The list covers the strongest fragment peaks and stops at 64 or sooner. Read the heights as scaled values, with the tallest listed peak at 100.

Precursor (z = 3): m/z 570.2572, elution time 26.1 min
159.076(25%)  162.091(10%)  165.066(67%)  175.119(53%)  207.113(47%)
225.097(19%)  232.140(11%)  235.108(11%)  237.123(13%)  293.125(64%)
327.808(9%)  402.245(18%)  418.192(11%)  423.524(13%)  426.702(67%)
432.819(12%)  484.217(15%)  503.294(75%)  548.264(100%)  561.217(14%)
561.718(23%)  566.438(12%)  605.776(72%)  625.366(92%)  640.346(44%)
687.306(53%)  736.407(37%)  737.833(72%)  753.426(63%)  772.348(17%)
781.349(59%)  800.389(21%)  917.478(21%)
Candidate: FSTYDKDNDRYER - 99%
Modifications: none
Calculated monoisotopic mass: 1707.7489 Da
Intensity explained: 46%
Bond coverage: 8 of 12
Protein's organism: Salmo salar
Observed mass: 1707.750 Da
Peak labels: y8 2+ = 548.264, y11 2+ = 737.833, y9 2+ = 605.776, y6 2+ = 426.702, y12 2+ = 781.349, y1 = 175.119, y10 2+ = 687.306, a2 = 207.113, y12-H2O 2+ = 772.348, y7 2+ = 484.217, b2 = 235.108, y6-NH3 2+ = 418.192

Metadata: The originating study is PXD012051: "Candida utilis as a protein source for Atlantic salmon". The sample was prepared from Salmo salar. Sample conditions: material: blood plasma. Proteins were proteolysed with trypsin. Spectra were acquired on Q Exactive.